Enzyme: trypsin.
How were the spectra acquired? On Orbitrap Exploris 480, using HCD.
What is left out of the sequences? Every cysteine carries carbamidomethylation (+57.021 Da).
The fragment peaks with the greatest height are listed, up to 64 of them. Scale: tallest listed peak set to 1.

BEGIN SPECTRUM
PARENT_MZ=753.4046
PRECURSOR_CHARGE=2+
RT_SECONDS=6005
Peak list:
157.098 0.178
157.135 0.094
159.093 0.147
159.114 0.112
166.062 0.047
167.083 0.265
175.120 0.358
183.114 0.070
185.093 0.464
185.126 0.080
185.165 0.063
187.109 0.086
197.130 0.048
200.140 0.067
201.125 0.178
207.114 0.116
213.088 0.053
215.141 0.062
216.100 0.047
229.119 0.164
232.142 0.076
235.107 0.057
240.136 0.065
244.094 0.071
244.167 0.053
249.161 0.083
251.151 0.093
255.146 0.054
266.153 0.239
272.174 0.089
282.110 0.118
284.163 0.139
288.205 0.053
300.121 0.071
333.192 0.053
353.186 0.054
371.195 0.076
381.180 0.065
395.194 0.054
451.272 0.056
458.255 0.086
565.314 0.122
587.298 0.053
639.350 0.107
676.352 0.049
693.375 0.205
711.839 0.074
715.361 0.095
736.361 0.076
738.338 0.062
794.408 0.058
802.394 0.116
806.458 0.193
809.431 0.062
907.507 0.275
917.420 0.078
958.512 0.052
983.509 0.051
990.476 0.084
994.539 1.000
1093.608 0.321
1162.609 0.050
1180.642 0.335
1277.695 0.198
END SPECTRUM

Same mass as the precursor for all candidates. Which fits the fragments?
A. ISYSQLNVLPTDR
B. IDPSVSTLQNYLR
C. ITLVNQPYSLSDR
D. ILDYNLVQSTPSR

The answer is B. Looking at matched b and y ions, we get 2 for A, 13 for B, 2 for C and 1 for D.

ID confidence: near certain, 99%
Ion assignments: int. PS-CO (157.098), int. SV-CO (159.114), int. PS-H2O (167.083), y1 (175.120), int. PS (185.093), int. SV (187.109), int. TL-H2O (197.130), a2 (201.125), int. DP (213.088), int. TL (215.141), b2 (229.119), int. PSV-H2O (266.153), int. DPS-H2O (282.110), int. PSV (284.163), y2 (288.205), int. DPS (300.121), int. PSVS (371.195), b4-H2O (395.194), y3 (451.272), y4 (565.314), y11++ (639.350), y5-NH3 (676.352), y5 (693.375), y6 (806.458), y7 (907.507), y8 (994.539), y9 (1093.608), y10 (1180.642), y11 (1277.695)